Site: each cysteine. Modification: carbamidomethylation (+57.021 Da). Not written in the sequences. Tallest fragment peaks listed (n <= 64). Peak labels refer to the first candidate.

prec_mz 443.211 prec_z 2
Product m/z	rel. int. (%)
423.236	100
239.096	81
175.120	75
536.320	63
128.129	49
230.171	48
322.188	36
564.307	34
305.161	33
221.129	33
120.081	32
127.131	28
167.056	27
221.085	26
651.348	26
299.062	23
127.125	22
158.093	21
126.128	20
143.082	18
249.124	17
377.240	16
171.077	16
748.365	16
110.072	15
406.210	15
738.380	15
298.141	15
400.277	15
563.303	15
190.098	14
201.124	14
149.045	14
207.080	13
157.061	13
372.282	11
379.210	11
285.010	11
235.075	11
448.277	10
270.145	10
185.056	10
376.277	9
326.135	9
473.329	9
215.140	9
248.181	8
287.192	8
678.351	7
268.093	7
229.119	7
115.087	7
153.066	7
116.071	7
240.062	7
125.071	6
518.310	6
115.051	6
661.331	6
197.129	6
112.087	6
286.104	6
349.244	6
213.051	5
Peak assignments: 112.087 R-NH3 immonium, 120.081 F immonium, 158.093 y(1)-NH3, 171.077 b(2)-CH4SO, 175.120 y(1), 207.080 a(2), 235.075 b(2), 286.104 b(3)-CH4SO, 305.161 y(2)-NH3, 322.188 y(2), 406.210 y(3)-NH3, 423.236 y(3), 518.310 y(4)-H2O, 536.320 y(4), 651.348 y(5), 738.380 y(6)
Leading candidate: M(ox)SN(deam)ITFR
Certainty: 99%
Not ruled out: n/a
Formula: C37H60N10O13S
Intensity explained: 38%
Organism: Mus musculus
Precursor neutral mass: 884.407 Da

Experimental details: Organism(s): Mus musculus. Sample details: strain: C57BL/6J; material: pancreatic islets.